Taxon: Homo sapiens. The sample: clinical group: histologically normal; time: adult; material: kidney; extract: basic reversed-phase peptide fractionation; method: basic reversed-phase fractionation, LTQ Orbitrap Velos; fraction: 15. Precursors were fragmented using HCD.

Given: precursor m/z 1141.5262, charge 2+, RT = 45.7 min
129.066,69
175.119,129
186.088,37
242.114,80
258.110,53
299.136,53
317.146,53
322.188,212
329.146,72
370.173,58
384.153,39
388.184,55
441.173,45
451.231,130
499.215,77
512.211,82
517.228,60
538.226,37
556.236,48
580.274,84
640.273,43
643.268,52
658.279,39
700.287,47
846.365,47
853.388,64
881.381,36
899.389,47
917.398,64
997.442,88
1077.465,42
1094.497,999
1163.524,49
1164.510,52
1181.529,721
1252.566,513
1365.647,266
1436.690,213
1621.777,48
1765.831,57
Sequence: TSAGAEGSGQALASPGSC(+57.02)LEEFR
P(correct): 99%
Molecular formula: C93H148N28O37S; Monoisotopic mass: 2281.0281 Da; Mass error: +4.3 ppm; Explained intensity: 94%; Order taken from the database: T1-G4, G7-S8, G9-Q10, G16-S17, C18-L19
Identified fragments: internal AG at 129.066, y1 at 175.119, internal GQ at 186.088, b3-H2O at 242.114, internal GAE at 258.110, b4-H2O at 299.136, b4 at 317.146, y2 at 322.188, internal AGAE at 329.146, b5-H2O at 370.173, b5 at 388.184, y3 at 451.231, b6-H2O at 499.215, b6 at 517.228, b7-H2O at 556.236, y4 at 580.274, b8-H2O at 643.268, b9-H2O at 700.287, b10 at 846.365, y6 at 853.388, b11-H2O at 899.389, b11 at 917.398, y8 at 997.442, y9-NH3 at 1077.465, y9 at 1094.497, y10-H2O at 1163.524, y10-NH3 at 1164.510, y10 at 1181.529, y11 at 1252.566, y12 at 1365.647, y13 at 1436.690, y15 at 1621.777, y17 at 1765.831